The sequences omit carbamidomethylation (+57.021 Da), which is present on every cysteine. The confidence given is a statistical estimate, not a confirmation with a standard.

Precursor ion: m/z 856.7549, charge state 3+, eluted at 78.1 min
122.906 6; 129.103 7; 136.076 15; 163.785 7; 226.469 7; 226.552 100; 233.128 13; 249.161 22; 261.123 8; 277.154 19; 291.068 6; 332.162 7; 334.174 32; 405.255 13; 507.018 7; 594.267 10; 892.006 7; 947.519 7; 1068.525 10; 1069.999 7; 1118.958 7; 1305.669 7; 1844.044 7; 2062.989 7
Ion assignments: 334.17 b(3)+, 249.16 a(2)+, 277.15 b(2)+, 136.08 Y immonium, 1068.53 y(18)++, 594.27 y(9)-NH3++, 129.10 y(1)-H2O+, 332.16 internal PYA
Interpretation: IYGVPYAFDGPALM(ox)YNKDYVQK
Match confidence: 0.60
Other contenders: -
Measured neutral mass: 2567.243 Da

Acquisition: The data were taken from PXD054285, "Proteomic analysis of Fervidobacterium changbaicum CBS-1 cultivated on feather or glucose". The sample originates from Fervidobacterium changbaicum. Experimental condition: strain: CBS-1; genome: CP026721. Enzyme used for proteolysis: trypsin. Data acquired on Orbitrap Exploris 480.